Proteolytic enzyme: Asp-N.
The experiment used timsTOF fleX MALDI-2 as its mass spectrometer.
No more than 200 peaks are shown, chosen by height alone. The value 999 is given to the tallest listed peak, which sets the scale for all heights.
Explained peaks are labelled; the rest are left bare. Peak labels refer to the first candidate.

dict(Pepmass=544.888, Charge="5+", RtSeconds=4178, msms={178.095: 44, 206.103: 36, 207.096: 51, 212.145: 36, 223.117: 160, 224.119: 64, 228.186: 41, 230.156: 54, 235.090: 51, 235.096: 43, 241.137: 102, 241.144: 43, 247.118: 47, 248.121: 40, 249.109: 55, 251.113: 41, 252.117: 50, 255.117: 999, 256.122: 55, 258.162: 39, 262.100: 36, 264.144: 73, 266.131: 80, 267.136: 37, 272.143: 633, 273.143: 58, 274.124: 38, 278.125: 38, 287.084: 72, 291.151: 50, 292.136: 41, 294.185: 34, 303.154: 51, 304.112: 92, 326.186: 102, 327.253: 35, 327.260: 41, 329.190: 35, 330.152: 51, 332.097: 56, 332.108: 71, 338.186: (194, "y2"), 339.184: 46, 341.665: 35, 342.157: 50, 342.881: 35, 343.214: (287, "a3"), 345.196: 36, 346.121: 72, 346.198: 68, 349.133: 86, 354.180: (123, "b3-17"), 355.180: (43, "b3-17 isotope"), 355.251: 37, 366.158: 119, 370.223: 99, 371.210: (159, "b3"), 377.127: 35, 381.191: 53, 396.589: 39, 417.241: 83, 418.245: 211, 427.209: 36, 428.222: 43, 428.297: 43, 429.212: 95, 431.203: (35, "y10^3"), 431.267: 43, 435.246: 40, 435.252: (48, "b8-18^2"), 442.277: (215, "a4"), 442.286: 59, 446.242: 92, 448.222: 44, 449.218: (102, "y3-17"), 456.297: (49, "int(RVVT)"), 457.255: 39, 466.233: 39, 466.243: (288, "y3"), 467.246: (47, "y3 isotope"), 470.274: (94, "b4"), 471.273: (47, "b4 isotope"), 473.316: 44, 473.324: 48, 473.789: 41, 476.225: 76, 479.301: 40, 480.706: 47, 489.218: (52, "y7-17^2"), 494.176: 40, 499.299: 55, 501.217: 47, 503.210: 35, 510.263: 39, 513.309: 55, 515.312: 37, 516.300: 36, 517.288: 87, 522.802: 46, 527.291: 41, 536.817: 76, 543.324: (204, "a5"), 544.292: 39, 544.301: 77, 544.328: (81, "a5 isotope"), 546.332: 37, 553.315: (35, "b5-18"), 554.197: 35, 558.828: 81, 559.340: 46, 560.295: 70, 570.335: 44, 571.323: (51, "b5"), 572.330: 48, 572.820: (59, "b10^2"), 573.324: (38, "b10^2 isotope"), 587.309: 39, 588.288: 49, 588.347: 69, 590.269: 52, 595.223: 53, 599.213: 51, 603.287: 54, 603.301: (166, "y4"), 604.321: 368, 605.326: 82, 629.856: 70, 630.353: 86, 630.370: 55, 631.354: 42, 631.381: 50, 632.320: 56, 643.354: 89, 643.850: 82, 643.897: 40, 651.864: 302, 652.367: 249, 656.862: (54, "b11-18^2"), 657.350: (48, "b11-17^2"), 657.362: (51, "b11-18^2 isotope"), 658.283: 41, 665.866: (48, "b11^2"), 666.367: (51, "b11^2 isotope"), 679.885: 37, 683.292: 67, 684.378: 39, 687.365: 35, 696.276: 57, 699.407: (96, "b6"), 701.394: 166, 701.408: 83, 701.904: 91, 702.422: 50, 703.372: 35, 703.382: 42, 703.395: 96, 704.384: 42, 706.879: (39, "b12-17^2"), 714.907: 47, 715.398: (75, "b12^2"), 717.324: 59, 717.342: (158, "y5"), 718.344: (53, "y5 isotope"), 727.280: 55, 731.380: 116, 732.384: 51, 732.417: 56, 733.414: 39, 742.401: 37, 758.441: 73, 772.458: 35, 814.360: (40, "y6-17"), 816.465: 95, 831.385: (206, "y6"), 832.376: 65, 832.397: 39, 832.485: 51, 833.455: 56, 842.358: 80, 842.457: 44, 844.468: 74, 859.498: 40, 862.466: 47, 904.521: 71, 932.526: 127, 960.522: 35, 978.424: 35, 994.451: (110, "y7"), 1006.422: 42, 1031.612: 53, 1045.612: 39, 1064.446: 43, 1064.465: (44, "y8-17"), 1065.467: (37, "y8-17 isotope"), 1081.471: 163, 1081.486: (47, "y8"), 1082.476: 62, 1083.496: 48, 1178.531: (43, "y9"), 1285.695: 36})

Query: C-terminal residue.
Arginine (R)

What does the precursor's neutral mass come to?
2719.404 Da, obtained as 5 × (m/z − 1.00728).

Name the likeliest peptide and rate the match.
1. DRVVTKSTRTWVLPSYNNHQYR: near certain

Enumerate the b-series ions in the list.
b3, b4, b5, b6, b10, b11 and b12.

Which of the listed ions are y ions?
y2, y3, y4, y5, y6, y7, y8, y9 and y10.